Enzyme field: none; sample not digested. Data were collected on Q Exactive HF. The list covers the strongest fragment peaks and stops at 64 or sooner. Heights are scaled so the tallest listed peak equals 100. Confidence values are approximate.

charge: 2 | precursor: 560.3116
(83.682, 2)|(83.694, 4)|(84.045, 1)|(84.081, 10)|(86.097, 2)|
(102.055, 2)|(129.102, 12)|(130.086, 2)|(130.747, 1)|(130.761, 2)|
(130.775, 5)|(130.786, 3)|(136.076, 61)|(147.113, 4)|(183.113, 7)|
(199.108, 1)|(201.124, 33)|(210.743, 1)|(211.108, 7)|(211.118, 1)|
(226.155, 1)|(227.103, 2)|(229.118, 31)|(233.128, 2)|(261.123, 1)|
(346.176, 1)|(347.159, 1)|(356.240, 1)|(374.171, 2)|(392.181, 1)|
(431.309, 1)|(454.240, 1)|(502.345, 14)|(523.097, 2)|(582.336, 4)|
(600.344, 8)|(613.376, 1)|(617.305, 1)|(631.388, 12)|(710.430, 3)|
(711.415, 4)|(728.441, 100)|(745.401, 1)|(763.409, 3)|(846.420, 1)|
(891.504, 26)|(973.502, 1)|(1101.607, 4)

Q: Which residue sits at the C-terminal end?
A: The residue is lysine (K).

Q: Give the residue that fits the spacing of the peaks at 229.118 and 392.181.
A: Subtraction gives 163.063, which matches the residue mass of tyrosine (Y) (163.063).

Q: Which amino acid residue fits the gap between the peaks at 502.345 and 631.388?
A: Between the peaks lies a gap of 129.043, matching glutamate (E), for which the residue mass is 129.043.

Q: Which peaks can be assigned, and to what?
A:
immonium E-H2O: 84.045
immonium K-NH3: 84.081
a1: 102.055
y1-H2O: 129.102
y1-NH3: 130.086
immonium Y: 136.076
y1: 147.113
int PE-CO: 199.108
a2: 201.124
b2-H2O: 211.108
int PE: 227.103
b2: 229.118
int YP-CO: 233.128
int YP: 261.123
int ARK: 356.240
b3-H2O: 374.171
b3: 392.181
y3: 431.309
int PEAR: 454.240
y4: 502.345
int PEARK: 582.336
y5-H2O: 613.376
y5: 631.388
y6-H2O: 710.430
y6-NH3: 711.415
y6: 728.441
y7: 891.504
b8: 973.502

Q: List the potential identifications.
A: EVYPEARKK (almost certain)

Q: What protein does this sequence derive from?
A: Histone deacetylase complex subunit SAP18 (SAP18, O00422), residues 75 to 83.

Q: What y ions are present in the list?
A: y1, y3, y4, y5, y6 and y7.